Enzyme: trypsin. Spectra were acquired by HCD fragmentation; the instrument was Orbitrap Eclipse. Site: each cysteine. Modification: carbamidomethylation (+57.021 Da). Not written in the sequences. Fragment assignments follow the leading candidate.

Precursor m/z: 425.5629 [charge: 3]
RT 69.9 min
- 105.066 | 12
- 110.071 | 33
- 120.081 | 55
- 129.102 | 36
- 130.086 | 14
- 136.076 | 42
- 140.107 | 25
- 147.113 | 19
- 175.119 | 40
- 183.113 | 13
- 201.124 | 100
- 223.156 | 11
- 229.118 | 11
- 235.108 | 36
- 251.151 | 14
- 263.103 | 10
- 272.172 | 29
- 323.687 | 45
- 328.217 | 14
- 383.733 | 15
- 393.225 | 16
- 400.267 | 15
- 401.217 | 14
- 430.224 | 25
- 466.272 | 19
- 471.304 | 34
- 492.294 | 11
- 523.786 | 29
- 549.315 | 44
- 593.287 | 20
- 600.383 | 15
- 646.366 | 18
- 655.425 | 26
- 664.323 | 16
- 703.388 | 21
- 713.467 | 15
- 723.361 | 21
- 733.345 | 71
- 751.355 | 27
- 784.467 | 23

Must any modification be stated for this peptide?
Yes. The peptide carries the following: propionylation on K6.

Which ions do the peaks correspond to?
{"175.119": "y1", "272.172": "y2", "400.267": "y3", "471.304": "y4", "655.425": "y5", "328.217": "y5^2+", "784.467": "y6", "466.272": "y7^2+", "523.786": "y8^2+", "229.118": "b2", "383.733": "y6-H2O^2+", "201.124": "a2", "120.081": "immonium F"}

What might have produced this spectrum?
DLDFEK(+56.03)AKPR 90%

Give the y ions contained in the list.
y1, y2, y3, y4, y5, y6, y7 and y8.

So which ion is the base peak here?
At m/z 201.124 the ion is a2, which denotes the first 2 residues (DL), charge 1+, minus CO.

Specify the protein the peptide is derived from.
Eukaryotic translation initiation factor 4 gamma 3 (EIF4G3, O43432, Homo sapiens), residues 939 to 948; it is shared, with other genes numbering 1.